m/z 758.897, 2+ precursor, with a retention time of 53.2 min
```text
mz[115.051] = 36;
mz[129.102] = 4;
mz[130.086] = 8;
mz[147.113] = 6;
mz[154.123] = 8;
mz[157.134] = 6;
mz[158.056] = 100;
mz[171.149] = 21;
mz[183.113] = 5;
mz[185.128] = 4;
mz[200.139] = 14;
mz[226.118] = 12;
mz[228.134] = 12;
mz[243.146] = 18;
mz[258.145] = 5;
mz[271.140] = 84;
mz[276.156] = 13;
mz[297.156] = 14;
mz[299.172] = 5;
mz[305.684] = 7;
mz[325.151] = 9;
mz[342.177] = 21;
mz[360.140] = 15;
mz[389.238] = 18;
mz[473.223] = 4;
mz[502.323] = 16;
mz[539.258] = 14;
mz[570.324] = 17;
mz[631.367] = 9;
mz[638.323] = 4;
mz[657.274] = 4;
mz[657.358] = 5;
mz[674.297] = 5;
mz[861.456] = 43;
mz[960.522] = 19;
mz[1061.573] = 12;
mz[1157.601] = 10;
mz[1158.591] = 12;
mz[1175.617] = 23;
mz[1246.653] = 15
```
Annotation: y1 (147.113) | y2 (276.156) | y3 (389.238) | y4 (502.323) | y5 (631.367) | y7 (861.456) | y8 (960.522) | y9 (1061.573) | y10 (1175.617) | y11 (1246.653) | b1 (158.056) | b2 (271.140) | b3 (342.177) | y1-H2O (129.102) | y1-NH3 (130.086) | y2-H2O (258.145) | y10-H2O (1157.601) | y10-NH3 (1158.591) | b3-NH3 (325.151) | b5-H2O (539.258) | b6-H2O (638.323) | a2 (243.146) | internal LA-CO (157.134) | internal LA (185.128) | internal LAN (299.172) | internal TEE (360.140) | internal TEEI (473.223)
Matches:
- (carb)-NLANTVTEEILEK [probable, 90%]
Modified residues: carbamylation on the N-terminus | Elemental formula: C64H109N17O25 | Calculated mass: 1515.7781 Da | Explained intensity: 76% | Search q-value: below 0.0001 | Species: Mus musculus | Neutral mass: 1515.779 Da | Order not shown by the fragments: T7-E8

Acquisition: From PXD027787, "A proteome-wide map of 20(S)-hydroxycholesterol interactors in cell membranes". The analysed material came from Mus musculus. Recorded for this sample: strain: NIH3T3; material: cell lysate; extract: biotinylated 20(S)-hydroxycholesterol probe pulldown. Proteins were cut into peptides with trypsin. MS/MS fragmentation: HCD.